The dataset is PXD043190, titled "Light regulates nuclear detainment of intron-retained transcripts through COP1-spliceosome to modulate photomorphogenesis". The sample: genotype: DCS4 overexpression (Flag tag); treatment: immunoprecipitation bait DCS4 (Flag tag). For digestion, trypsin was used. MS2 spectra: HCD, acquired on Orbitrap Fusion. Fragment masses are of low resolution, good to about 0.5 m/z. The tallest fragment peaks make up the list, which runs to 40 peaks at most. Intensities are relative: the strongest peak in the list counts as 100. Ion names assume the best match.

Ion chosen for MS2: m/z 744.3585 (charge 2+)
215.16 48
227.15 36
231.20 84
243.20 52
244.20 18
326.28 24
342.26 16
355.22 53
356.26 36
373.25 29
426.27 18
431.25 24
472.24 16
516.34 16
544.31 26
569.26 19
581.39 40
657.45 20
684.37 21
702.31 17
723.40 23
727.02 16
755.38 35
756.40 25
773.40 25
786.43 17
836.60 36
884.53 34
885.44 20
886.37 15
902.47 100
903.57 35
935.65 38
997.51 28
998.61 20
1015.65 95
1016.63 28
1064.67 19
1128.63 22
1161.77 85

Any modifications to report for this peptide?
No reportable modification.

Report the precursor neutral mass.
1486.702 Da, i.e. (m/z − 1.00728) × 2.

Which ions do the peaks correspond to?
b2-H2O+ (227.15); y2+ (231.20); y3-H2O+ (342.26); b3-H2O+ (355.22); b3+ (373.25); b4+ (472.24); b5-H2O+ (569.26); b6-H2O+ (684.37); b6+ (702.31); b7-H2O+ (755.38); b7+ (773.40); y7+ (786.43); b8+ (902.47); b8+ M+1 (903.57); b9-H2O+ (997.51); b9+ (1015.65); y9+ (1016.63); b10+ (1128.63)

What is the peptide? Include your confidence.
  EDQVDDAELLELV	99%